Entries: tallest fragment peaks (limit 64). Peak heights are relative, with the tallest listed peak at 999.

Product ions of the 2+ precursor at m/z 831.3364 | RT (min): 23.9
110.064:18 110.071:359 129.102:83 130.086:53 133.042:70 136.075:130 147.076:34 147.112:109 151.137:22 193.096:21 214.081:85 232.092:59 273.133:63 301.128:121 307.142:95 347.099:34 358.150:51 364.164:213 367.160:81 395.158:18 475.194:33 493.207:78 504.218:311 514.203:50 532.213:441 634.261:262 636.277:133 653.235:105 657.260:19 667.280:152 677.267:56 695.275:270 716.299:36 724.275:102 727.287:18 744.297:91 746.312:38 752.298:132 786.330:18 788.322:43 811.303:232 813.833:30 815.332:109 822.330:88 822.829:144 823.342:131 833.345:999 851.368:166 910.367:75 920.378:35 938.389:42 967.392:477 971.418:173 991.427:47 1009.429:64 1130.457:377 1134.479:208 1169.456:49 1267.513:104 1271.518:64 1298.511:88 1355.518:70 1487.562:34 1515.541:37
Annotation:
mz,ion
147.112,y1
307.142,y2
364.164,y3
493.207,y4
653.235,y5
724.275,y6
811.303,y7
910.367,y8
967.392,y9
1130.457,y10
1267.513,y11
634.261,y11^2
744.297,y13^2
232.092,b3
395.158,b4
532.213,b5
695.275,b6
752.298,b7
851.368,b8
938.389,b9
1009.429,b10
1169.456,b11
1298.511,b12
1355.518,b13
1515.541,b14
129.102,y1-H2O
130.086,y1-NH3
475.194,y4-H2O
214.081,b3-H2O
514.203,b5-H2O
677.267,b6-H2O
833.345,b8-H2O
920.378,b9-H2O
991.427,b10-H2O
147.076,a2
367.160,a4
504.218,a5
667.280,a6
1487.562,a14
822.330,parent-H2O^2
822.829,parent-NH3^2
273.133,internal YH-CO
301.128,internal YH
347.099,internal C[Carbamidomethyl]EG
358.150,internal GYH
110.071,immonium H
133.042,immonium C(cam)
136.075,immonium Y
Rank 1: SSGYHYGVSAC[Carbamidomethyl]EGC[Carbamidomethyl]K
Reliability: 0.99
Calculated mass: 1660.6610 Da | Precursor error: -1.7 ppm | Stretches of unproven order: none

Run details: The sample originates from Homo sapiens. The sample: extract: whole proteome; method: triplex SILAC (light/medium/heavy), basic reversed-phase fractionation, Q Exactive; silac mix: light lenalidomide 1 uM, medium lenalidomide 10 uM, heavy DMSO; fraction: 14. Proteins were digested with trypsin. Method used for fragmentation: HCD.